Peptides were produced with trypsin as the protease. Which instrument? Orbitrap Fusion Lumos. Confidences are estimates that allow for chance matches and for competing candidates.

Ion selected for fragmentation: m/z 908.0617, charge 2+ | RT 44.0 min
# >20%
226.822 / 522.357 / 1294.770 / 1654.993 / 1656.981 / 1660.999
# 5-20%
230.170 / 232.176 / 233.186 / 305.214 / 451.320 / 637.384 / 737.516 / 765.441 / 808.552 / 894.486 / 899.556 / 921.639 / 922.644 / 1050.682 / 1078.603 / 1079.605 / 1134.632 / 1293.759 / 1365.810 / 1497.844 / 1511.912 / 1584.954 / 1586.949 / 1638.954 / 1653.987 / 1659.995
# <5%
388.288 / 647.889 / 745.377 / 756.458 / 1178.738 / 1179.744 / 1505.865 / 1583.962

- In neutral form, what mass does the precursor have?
  By the relation M = (m/z − 1.00728) × 2, M is 1814.109 Da.

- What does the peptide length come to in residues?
  It contains 8 residues.

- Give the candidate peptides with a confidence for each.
  (tmtpro)-K(tmtpro)AIEQDAK(tmtpro)
Conf.: 99%

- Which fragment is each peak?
  522.357 (y2+), 737.516 (b1+), 808.552 (b2+), 451.320 (y1+), 1293.759 (b6+), 899.556 (prec-NH3++), 921.639 (b3+), 1078.603 (y7+), 894.486 (y5+), 637.384 (y3+), 305.214 (intact tag), 1050.682 (b4+), 765.441 (y4+), 1179.744 (b5+ 13C), 1178.738 (b5+)